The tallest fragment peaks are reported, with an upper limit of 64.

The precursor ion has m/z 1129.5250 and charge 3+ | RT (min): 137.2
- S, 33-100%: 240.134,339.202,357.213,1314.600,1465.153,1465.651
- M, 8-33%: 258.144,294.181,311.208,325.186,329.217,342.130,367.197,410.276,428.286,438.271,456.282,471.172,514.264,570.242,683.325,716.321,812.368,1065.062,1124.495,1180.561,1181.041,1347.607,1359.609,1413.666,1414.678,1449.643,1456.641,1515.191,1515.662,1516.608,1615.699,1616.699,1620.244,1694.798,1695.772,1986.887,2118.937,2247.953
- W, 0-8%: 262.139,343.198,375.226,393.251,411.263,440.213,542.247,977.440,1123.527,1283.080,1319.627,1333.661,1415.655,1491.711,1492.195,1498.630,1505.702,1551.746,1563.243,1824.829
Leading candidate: GLSVVPDEEVIDM[+15.9949]YEGSHVPLEQMSDFYGK
ID confidence: 90%
Other possibilities: none
PTMs: oxidation on M13 | Precursor error: +4.8 ppm
Fragment ions:
b3-H2O: 240.134
b3: 258.144
a4: 329.217
b4-H2O: 339.202
int PDE: 342.130
b4: 357.213
y3: 367.197
a5: 428.286
b5-H2O: 438.271
b5: 456.282
int PDEE: 471.172
y4: 514.264
int PDEEV: 570.242
int PDEEVI: 683.325
y6: 716.321
y11: 1314.600
y12: 1413.666
y12 iso1: 1414.678
y26^2: 1515.662
y17: 1986.887

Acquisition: Species listed for the study: Homo sapiens and Mus musculus. The sample was digested using trypsin. Source instrument: Q Exactive.